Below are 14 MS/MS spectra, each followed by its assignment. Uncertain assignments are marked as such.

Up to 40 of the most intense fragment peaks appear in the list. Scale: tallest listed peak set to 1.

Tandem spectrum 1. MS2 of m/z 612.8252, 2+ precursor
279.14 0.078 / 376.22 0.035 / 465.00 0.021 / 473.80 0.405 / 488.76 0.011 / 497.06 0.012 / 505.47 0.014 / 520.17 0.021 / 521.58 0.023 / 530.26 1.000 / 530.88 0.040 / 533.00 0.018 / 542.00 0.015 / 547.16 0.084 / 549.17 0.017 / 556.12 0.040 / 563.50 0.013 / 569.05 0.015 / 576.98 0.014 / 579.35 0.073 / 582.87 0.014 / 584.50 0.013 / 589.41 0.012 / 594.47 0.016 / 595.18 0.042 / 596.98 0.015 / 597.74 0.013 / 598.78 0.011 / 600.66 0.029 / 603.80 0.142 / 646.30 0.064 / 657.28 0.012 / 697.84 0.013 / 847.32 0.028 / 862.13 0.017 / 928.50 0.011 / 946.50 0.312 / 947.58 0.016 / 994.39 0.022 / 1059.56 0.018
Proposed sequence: unassigned
Observed mass: 1223.636 Da

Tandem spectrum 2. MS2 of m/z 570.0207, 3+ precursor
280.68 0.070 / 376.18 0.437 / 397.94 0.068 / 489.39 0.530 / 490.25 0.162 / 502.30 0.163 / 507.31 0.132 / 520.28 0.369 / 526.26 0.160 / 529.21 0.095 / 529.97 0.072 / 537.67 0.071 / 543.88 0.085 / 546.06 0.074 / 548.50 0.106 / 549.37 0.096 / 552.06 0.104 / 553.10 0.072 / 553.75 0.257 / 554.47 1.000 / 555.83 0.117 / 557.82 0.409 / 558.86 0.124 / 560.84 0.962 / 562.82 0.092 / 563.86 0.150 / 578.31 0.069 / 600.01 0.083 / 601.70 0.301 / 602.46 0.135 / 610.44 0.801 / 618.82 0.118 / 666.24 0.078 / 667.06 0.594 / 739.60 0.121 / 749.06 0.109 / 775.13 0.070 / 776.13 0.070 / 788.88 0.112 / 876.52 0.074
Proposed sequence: [+229.1629]-HVQEALAQLLK[+229.1629]
Estimated confidence: tentative
Observed mass: 1707.040 Da
Fragment ions: b(9)^2 610.44; b(10)^2 667.06; y(2) 489.39; y(1) 376.18; y(8)^2 557.82; b(8)^2 553.75; y(2) isotope 490.25; b(5)^2 397.94

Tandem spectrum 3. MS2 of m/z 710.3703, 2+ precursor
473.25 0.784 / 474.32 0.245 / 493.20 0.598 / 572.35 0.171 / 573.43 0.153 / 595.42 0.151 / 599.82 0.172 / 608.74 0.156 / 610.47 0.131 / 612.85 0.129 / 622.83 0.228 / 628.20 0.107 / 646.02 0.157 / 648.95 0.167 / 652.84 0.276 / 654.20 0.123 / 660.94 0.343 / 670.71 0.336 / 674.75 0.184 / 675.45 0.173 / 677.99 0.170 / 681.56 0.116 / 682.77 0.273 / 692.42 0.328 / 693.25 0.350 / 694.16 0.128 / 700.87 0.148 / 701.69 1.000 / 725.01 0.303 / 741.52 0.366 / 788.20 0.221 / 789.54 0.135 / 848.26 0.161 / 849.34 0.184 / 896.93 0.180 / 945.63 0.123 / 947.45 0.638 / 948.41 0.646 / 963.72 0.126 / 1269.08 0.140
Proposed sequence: unassigned
Observed mass: 1418.726 Da

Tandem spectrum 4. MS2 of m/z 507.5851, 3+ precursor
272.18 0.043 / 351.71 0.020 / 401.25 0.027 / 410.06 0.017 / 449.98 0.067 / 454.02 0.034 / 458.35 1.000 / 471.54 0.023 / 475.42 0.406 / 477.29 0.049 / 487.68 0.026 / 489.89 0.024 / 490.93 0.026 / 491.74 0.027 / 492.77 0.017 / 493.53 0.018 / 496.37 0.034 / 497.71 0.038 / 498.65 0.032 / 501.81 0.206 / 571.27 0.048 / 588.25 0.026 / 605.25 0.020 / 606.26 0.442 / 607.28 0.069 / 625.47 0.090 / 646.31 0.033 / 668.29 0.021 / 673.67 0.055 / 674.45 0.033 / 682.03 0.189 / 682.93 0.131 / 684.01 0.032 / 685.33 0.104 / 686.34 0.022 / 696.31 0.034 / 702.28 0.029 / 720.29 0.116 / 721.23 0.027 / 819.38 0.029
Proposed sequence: no peptide assigned
Observed mass: 1519.733 Da

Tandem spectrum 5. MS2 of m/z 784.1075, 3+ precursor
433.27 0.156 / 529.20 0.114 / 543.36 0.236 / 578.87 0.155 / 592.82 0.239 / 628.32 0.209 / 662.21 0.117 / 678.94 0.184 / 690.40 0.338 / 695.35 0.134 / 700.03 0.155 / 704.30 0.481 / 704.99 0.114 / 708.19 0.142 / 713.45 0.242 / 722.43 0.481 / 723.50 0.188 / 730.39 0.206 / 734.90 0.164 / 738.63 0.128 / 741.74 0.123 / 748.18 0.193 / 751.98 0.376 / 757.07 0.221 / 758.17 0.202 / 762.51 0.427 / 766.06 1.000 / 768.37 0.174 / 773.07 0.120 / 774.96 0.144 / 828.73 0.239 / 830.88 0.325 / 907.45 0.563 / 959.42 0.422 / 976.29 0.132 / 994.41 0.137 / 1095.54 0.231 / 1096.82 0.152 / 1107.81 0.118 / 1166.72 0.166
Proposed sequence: no confident match
Observed mass: 2349.301 Da

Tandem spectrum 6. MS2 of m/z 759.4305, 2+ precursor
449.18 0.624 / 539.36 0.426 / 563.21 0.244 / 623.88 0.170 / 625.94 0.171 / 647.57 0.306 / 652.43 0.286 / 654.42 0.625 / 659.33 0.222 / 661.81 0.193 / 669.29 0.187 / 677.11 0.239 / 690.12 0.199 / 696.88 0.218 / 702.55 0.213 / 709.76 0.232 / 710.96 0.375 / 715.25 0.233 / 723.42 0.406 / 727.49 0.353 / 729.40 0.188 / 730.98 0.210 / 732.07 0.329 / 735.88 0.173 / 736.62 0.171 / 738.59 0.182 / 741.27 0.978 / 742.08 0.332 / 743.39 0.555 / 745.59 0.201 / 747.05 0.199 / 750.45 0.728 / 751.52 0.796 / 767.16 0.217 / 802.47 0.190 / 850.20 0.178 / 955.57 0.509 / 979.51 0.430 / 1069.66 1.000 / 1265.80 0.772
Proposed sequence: no peptide assigned
Observed mass: 1516.846 Da

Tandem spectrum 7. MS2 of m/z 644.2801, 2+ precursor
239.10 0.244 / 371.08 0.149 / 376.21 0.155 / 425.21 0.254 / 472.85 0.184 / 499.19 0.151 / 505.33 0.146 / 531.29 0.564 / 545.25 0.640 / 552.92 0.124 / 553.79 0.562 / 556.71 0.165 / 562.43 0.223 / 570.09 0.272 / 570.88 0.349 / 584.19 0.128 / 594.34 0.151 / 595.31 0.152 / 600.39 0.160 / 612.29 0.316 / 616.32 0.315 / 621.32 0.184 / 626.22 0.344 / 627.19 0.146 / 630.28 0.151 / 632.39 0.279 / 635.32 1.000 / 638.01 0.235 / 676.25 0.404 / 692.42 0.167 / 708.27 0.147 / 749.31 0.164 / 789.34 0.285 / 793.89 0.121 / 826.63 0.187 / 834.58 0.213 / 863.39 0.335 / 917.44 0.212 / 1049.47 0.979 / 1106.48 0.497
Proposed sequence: none found
Observed mass: 1286.546 Da

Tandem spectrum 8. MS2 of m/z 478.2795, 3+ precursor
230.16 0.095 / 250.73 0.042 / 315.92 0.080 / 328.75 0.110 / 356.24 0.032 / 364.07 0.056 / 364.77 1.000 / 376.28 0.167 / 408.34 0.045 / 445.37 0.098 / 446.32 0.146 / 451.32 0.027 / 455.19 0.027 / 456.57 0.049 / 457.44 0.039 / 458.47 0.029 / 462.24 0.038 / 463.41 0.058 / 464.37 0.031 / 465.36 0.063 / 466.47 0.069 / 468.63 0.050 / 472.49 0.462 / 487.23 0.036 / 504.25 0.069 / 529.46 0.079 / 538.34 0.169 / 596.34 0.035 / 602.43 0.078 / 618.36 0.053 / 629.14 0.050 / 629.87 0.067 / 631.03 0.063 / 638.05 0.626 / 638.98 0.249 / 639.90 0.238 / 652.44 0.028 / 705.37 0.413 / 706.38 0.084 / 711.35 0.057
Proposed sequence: [+229.1629]-NRLDSNQK[+229.1629]
Estimated confidence: good
Error: -2.3 ppm; Bond coverage: 4 of 7; Protein: Cytochrome P450 3A18 (Cyp3a18, Q64581); Position in protein: 259-266; Observed mass: 1431.817 Da; Order taken from the database: N1-D4
Fragment ions: b(4)^2 364.77; y(4) 705.37; y(1) 376.28; y(4) isotope 706.38; b(7)^2 529.46; y(2) 504.25; b(6)^2 465.36; y(3) 618.36; b(5)^2 408.34; b(3)-17 596.34

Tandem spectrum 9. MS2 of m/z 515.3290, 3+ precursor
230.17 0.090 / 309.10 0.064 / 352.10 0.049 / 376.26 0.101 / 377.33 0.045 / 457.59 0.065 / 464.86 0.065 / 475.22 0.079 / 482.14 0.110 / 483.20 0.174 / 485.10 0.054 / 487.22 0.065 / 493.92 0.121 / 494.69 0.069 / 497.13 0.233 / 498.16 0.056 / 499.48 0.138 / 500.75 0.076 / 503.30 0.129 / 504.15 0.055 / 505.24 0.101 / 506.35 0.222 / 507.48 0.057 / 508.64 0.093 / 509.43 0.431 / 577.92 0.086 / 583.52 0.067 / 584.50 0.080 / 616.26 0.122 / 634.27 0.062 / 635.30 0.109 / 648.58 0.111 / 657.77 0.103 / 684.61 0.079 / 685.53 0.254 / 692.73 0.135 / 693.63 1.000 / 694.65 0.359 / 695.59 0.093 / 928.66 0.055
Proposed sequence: [+229.1629]-C[+57.0215]IIPSVIK[+229.1629]R
Estimated confidence: tentative
Observed mass: 1542.965 Da
Fragment ions: parent-18^3 509.43; b(8)^2 685.53; b(2) 503.30; b(3) 616.26; y(8)^2 577.92; a(2) 475.22; y(6)^2 464.86; y(6) 928.66; b(2) isotope 504.15

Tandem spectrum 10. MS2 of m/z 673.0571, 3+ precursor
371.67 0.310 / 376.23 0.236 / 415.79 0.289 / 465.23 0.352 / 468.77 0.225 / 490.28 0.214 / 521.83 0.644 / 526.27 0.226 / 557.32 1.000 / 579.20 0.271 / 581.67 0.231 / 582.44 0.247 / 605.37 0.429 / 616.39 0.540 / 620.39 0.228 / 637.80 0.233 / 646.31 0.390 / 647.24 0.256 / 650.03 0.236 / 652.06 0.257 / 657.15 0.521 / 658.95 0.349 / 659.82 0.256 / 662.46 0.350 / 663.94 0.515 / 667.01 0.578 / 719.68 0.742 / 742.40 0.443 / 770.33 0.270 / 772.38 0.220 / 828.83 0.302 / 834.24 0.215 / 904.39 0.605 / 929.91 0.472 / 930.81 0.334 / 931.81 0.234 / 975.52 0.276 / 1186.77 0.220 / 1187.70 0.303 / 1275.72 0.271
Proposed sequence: [+229.1629]-SK[+229.1629]GVVLAPYGPEWR
Estimated confidence: good
Error: -3.3 ppm; Bond coverage: 6 of 13; Protein: Cytochrome P450 2D26 (Cyp2d26, P10634); Position in protein: 119-132; Observed mass: 2016.149 Da; Order taken from the database: S1-V4, P8-P11, W13-R14
Fragment ions: b(7)^2 557.32; b(6)^2 521.83; y(7) 904.39; b(5) 929.91; b(5)^2 465.23; b(5) isotope 930.81; y(10) 1187.70; b(12)^2 828.83; b(4)^2 415.79; y(8) 975.52; y(3) 490.28

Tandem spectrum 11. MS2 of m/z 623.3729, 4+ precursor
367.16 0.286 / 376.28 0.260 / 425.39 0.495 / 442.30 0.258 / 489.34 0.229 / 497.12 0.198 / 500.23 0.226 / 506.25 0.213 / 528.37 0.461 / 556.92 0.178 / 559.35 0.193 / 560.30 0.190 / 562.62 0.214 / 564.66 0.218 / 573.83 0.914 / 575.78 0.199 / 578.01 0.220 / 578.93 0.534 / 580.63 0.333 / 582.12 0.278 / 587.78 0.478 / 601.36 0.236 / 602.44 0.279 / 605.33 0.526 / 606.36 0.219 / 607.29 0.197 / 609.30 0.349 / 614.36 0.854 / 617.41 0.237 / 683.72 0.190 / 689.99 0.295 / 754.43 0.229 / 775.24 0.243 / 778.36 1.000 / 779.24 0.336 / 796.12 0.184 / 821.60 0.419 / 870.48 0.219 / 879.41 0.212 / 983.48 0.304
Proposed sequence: not identified
Observed mass: 2489.462 Da

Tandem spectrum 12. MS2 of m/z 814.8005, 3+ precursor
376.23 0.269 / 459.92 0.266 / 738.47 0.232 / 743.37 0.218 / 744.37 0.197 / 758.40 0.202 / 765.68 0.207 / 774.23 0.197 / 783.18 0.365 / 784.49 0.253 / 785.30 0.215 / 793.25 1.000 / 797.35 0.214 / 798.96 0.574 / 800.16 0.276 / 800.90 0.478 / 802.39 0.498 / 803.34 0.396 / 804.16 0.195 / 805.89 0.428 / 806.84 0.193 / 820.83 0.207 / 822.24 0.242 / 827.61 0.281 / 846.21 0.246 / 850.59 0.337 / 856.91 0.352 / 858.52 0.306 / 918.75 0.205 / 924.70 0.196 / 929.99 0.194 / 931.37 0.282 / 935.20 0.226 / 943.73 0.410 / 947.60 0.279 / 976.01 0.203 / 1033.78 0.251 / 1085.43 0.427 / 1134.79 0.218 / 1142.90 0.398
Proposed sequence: [+229.1629]-TLLADDAQK[+229.1629]LDNLLGEVR
Estimated confidence: fair
Observed mass: 2441.380 Da
Fragment ions: y(12)^2 793.25; b(16)^2 1085.43; y(15)^2 943.73; y(13)^2 850.59; b(6) 858.52; y(4) 459.92; b(11)^2 822.24; b(5) 743.37; b(17)^2 1134.79

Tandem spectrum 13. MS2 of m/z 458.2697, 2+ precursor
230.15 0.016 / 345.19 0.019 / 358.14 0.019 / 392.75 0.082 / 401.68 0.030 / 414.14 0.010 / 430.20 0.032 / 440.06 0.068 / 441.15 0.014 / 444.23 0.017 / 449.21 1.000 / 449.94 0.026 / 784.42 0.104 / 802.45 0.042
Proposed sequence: unknown
Observed mass: 914.525 Da

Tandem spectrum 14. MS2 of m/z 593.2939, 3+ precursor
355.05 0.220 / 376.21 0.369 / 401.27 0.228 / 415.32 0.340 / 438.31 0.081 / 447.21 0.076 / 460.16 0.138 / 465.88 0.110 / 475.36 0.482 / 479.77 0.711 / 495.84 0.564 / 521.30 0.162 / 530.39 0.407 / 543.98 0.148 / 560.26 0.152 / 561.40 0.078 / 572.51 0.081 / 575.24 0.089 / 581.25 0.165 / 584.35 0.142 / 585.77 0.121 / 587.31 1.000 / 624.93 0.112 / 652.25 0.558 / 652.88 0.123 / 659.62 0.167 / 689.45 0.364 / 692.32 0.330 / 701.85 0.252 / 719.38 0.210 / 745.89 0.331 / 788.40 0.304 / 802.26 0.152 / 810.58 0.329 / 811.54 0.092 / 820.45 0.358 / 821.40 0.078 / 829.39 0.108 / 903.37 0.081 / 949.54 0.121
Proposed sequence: [+229.1629]-SSGREEDEEELLR
Estimated confidence: good
Alternative assignments: [+229.1629]-DDTMHETEDVK[+229.1629] (speculative)
The fragments do not clearly separate these candidates.
Error: -5.3 ppm; Bond coverage: 8 of 12; Observed mass: 1776.860 Da; Order taken from the database: S1-R4
Fragment ions, assuming the first: parent-18^3 587.31; b(7)^2 495.84; y(4) 530.39; a(2) 376.21; b(10)^2 689.45; b(11)^2 745.89; y(6) 788.40; y(3) 401.27; y(10)^2 or y(5) 659.62; y(9)^2 581.25; b(12)^2 802.26; b(8)^2 560.26; b(9)^2 624.93; y(7) 903.37; y(9)-18^2 572.51; b(6)^2 438.31

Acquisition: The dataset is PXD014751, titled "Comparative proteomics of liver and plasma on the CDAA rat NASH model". Derived from Rattus norvegicus. The sample: strain: Han Wistar (RjHan:WI); time: 12 weeks on diet; diet: CDAA and CSAA animals mixed in one TMT plex. Proteolytic enzyme: trypsin. Precursors were fragmented using CID; instrument: Orbitrap Fusion Lumos. Fragment masses are of low resolution, good to about 0.5 m/z.